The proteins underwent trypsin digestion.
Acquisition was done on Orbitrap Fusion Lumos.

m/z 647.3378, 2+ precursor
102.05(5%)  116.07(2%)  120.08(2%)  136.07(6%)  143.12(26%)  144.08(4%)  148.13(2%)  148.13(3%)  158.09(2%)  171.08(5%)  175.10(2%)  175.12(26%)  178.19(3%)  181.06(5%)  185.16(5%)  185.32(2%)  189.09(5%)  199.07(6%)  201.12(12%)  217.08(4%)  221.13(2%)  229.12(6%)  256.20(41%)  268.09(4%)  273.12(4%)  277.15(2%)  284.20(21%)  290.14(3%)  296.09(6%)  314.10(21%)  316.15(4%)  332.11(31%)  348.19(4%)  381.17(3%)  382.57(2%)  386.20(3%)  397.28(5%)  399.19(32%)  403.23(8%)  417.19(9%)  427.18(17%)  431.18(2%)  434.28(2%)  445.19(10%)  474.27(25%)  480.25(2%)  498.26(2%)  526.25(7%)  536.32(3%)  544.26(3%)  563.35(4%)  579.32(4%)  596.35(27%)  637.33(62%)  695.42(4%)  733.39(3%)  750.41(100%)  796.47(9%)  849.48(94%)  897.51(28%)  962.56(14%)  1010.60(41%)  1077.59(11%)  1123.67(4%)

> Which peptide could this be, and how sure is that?
ESDIVLYALDR
How sure: 99%
Alternative assignments: none in contention

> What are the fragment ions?
a(1) at 102.05, immonium Y at 136.07, y(1)-NH3 at 158.09, y(1) at 175.12, a(2) at 189.09, b(2)-H2O at 199.07, internal-DI-CO at 201.12, b(2) at 217.08, internal-DI at 229.12, y(2)-NH3 at 273.12, internal-LY at 277.15, y(2) at 290.14, b(3)-H2O at 314.10, internal-SDI at 316.15, b(3) at 332.11, internal-LYA at 348.19, y(3)-NH3 at 386.20, y(3) at 403.23, a(4) at 417.19, b(4)-H2O at 427.18, b(4) at 445.19, y(4) at 474.27, b(5)-H2O at 526.25, b(5) at 544.26, y(5) at 637.33, y(6)-NH3 at 733.39, y(6) at 750.41, y(7) at 849.48, y(8) at 962.56, y(9) at 1077.59

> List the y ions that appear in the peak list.
y1, y2, y3, y4, y5, y6, y7, y8 and y9.

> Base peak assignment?
m/z 750.41, ion y(6), the last 6 residues (LYALDR), charge 1+.